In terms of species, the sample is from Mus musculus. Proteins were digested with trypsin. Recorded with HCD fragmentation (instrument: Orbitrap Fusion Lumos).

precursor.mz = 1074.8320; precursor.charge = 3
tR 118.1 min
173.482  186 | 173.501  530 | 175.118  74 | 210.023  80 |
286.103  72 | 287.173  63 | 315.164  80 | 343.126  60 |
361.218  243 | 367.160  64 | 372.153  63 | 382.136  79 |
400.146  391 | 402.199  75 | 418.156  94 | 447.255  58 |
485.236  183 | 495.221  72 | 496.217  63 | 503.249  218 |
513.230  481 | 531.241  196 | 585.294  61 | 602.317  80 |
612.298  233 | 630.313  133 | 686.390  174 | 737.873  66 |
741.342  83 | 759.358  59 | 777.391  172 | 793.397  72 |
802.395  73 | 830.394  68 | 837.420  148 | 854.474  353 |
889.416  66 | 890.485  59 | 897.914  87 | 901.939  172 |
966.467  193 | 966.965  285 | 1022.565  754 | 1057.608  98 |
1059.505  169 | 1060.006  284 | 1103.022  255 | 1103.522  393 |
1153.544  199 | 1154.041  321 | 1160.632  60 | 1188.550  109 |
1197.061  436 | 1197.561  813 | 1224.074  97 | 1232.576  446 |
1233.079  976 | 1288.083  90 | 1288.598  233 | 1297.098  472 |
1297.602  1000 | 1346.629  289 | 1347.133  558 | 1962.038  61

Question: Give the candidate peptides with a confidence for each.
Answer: ESSGGLVEASTSWEEAQGEEHPAPAPLDVSR (confidence 99%)

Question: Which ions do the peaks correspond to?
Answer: y1 (175.118), b3-H2O (286.103), b4-H2O (343.126), y3 (361.218), b5-H2O (400.146), b5 (418.156), a6 (503.249), b6-H2O (513.230), b6 (531.241), a7 (602.317), b7-H2O (612.298), b7 (630.313), y6 (686.390), y14^2 (737.873), b8-H2O (741.342), b8 (759.358), y15-NH3^2 (793.397), a9 (802.395), b9 (830.394), y16^2 (837.420), y8 (854.474), y17^2 (901.939), y18^2 (966.467), y18^2 iso1 (966.965), y10 (1022.565), y19^2 (1059.505), y19^2 iso1 (1060.006), y20^2 (1103.022), y20^2 iso1 (1103.522), y21^2 (1153.544), y21^2 iso1 (1154.041), y22-NH3^2 (1188.550), y22^2 (1197.061), y22^2 iso1 (1197.561), y23-NH3^2 (1224.074), y23^2 (1232.576), y23^2 iso1 (1233.079), y24-H2O^2 (1288.083), y24-NH3^2 (1288.598), y24^2 (1297.098), y24^2 iso1 (1297.602), y25^2 (1346.629), y25^2 iso1 (1347.133)